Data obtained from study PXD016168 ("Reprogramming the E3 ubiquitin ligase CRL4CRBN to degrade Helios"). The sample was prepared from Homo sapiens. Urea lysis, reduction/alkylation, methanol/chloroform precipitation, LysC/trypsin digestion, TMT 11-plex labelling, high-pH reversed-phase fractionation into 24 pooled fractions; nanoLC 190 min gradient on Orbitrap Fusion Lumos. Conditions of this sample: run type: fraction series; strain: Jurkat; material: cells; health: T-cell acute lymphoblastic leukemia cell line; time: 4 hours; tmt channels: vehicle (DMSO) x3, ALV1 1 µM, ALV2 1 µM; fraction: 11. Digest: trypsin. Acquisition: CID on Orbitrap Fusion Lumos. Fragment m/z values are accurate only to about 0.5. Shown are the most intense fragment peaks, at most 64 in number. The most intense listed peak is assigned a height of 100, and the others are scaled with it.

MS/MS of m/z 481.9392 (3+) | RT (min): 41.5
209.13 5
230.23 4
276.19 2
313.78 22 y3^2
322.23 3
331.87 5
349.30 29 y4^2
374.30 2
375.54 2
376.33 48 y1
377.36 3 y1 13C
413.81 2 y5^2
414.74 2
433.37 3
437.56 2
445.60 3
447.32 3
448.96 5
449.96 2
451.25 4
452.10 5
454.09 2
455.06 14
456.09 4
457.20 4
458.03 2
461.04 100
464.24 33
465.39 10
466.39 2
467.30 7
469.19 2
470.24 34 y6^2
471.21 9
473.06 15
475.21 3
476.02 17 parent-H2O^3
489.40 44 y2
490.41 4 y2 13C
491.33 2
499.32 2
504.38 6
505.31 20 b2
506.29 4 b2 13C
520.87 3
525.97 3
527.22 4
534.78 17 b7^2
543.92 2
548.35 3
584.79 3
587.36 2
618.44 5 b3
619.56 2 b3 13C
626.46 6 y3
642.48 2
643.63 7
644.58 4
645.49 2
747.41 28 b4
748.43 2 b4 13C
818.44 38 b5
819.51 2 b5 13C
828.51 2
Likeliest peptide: [TMT6plex]-C[Carbamidomethyl]DLEAHLK[TMT6plex]
Estimated confidence: very strong
Chemical formula: C57[13C]8H108N14[15N]2O18S | Theoretical neutral mass: 1442.7957 Da | Mass error: +0.0 ppm | Intensity explained: 51% | Bond coverage: 6 of 7 | From protein: Ligand of Numb protein X 2 (LNX2, Q8N448) | Species: Homo sapiens | Residues the ladder does not order: C1-D2